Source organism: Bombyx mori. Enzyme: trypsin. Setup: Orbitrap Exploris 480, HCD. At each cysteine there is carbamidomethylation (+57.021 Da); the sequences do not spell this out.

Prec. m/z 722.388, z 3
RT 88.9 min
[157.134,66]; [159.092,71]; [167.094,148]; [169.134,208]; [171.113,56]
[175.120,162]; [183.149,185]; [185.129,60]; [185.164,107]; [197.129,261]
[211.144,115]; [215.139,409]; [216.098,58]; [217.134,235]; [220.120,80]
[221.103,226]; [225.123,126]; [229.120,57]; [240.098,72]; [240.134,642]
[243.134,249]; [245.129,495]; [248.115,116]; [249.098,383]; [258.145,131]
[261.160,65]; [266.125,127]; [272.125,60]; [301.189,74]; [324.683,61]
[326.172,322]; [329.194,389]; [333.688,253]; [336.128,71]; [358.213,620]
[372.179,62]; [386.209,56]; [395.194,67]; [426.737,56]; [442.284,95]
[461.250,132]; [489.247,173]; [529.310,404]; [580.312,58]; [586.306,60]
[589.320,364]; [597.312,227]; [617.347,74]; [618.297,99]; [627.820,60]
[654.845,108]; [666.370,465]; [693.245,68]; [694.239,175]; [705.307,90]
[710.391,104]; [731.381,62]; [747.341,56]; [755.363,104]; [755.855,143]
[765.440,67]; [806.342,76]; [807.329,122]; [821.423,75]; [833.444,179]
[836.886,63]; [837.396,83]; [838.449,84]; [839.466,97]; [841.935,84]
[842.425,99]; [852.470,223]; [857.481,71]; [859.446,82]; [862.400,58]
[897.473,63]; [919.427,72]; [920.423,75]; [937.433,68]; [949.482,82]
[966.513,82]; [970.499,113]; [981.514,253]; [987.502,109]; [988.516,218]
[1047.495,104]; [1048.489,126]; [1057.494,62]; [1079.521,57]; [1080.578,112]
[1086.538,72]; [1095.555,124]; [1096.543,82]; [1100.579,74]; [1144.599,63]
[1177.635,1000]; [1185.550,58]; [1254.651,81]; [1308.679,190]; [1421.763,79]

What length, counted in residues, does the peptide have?
19 residues.

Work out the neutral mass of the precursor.
The m/z less the proton mass (1.00728), all multiplied by 3, is 2164.142 Da.

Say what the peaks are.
{"int. PV-CO": 169.134, "y1": 175.120, "int. IP-CO": 183.149, "int. PV": 197.129, "int. IP": 211.144, "a2": 215.139, "int. PF-CO": 217.134, "b2-H2O": 225.123, "int. VE": 229.120, "int. EK-H2O": 240.134, "b2": 243.134, "int. PF": 245.129, "int. EK": 258.145, "int. FL": 261.160, "y6-H2O^2": 324.683, "int. PVE": 326.172, "y3": 329.194, "y6^2": 333.688, "int. PFL": 358.213, "b3": 372.179, "y8^2": 426.737, "y4": 442.284, "y5": 529.310, "y11-H2O^2": 580.312, "int. PFLMP": 586.306, "y11^2": 589.320, "y12^2": 654.845, "y6": 666.370, "y7": 765.440, "y15^2": 833.444, "b7-H2O": 839.466, "y8": 852.470, "b7": 857.481, "b8-H2O": 970.499, "y9": 981.514, "b18-NH3^2": 987.502, "b8": 988.516, "y10": 1080.578, "y11": 1177.635, "y12": 1308.679, "y13": 1421.763}

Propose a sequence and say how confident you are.
ELEKPFLMPVESVHSIPGR (0.99)